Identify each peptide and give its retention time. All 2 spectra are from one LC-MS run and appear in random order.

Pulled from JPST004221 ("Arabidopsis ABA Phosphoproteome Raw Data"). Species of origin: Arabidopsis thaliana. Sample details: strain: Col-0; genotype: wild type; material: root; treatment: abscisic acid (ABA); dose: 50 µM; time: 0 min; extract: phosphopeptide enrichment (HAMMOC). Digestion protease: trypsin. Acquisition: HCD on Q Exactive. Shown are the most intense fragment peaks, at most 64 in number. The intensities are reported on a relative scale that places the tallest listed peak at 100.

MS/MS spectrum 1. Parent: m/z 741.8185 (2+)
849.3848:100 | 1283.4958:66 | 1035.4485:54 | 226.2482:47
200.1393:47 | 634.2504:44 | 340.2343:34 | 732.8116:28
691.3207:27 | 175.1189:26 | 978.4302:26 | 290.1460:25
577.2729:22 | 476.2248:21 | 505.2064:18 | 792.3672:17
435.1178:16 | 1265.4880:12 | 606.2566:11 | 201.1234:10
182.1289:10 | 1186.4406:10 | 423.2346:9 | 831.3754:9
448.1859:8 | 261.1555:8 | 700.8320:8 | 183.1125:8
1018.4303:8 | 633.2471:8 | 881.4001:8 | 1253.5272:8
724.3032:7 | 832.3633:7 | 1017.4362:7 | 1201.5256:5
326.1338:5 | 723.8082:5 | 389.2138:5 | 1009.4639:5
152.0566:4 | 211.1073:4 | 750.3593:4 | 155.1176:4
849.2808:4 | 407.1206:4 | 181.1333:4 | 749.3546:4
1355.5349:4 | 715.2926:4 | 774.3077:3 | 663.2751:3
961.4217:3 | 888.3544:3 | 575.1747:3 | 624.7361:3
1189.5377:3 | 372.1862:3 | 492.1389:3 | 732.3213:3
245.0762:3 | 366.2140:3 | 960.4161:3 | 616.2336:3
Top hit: KAPC[+47.9847]GEGTNTWDR (probable)
Peak annotations: 849.3848 (y7); 1283.4958 (y11); 1035.4485 (y9); 200.1393 (b2); 634.2504 (b6); 732.8116 (precursor-H2O++); 691.3207 (y5); 175.1189 (y1); 978.4302 (y8); 290.1460 (y2); 577.2729 (y4); 476.2248 (y3); 505.2064 (b5); 792.3672 (y6); 435.1178 (int PC[+47.9847]GE); 1265.4880 (y11-H2O); 606.2566 (a6); 182.1289 (b2-H2O); 1186.4406 (y10); 831.3754 (y7-H2O); 448.1859 (b4); 183.1125 (b2-NH3); 1018.4303 (y9-NH3); 633.2471 (y11-H2O++); 832.3633 (y7-NH3); 1017.4362 (y9-H2O); 774.3077 (b8-H2O); 961.4217 (y8-H2O isotope); 888.3544 (b9-H2O); 492.1389 (int PC[+47.9847]GEG); 960.4161 (y8-H2O); 616.2336 (b6-H2O)
RT (min): 27.2

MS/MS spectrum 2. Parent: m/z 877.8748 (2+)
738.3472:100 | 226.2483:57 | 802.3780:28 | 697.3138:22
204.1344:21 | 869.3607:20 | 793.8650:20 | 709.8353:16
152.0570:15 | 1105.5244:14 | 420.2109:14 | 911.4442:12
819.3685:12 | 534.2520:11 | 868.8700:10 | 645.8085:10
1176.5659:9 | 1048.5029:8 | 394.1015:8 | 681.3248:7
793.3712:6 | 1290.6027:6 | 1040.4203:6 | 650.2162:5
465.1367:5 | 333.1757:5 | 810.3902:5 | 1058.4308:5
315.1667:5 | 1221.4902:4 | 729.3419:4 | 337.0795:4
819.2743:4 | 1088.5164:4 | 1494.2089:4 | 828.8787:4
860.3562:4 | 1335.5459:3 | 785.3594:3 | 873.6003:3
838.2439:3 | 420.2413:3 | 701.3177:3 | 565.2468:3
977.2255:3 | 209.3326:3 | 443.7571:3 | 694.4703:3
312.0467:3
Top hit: C[+47.9847]QGGANAGHTIYNSEGK (probable)
Peak annotations: 738.3472 (y15++); 802.3780 (y16++); 697.3138 (y6); 204.1344 (y2); 869.3607 (precursor-NH3++); 793.8650 (y16-NH3++); 709.8353 (y14++); 1105.5244 (y10); 420.2109 (y4); 911.4442 (y8); 534.2520 (y5); 868.8700 (precursor-H2O++); 645.8085 (y12++); 1176.5659 (y11); 1048.5029 (y9); 394.1015 (b4); 681.3248 (y13++); 793.3712 (y7-NH3); 1290.6027 (y12); 1040.4203 (b11-H2O); 650.2162 (b7); 465.1367 (b5); 333.1757 (y3); 810.3902 (y7); 1058.4308 (b11); 315.1667 (y3-H2O); 1221.4902 (b12); 729.3419 (y15-H2O++); 337.0795 (b3); 1335.5459 (b13); 701.3177 (y14-NH3++)
RT (min): 26.5